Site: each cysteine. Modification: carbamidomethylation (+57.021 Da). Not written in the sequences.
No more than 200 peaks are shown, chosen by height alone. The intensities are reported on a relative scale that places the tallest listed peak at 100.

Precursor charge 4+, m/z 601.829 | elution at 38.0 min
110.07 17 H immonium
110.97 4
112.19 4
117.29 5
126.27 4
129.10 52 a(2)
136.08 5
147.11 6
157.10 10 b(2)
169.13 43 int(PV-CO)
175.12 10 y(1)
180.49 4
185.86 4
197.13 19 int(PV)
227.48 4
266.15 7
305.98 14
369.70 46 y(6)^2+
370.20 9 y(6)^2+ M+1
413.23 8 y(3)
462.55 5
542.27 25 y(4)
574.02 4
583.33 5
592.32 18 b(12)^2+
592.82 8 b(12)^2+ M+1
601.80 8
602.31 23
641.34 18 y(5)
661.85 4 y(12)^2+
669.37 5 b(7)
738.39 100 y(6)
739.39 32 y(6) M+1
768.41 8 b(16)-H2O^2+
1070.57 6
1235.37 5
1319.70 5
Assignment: GVAGLRDGKEVTPVSSIPVETHR (90%)
PTMs: none | Calculated mass: 2403.2870 Da | Explained intensity: 78% | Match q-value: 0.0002 | Organism: Homo sapiens | Neutral mass: 2403.287 Da | Order not fixed by the main ion series: G1-V2, A3-D7, G8-V11, P13-I17, T21-H22

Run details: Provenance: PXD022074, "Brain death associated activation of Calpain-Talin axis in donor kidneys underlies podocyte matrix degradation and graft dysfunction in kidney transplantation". The specimen is from Homo sapiens. Conditions of this sample: run type: fraction series; material: kidney cortex biopsy, pooled; fraction: gel slice 07. The protein sample was treated with trypsin for digestion. The instrument in this experiment was Q Exactive HF.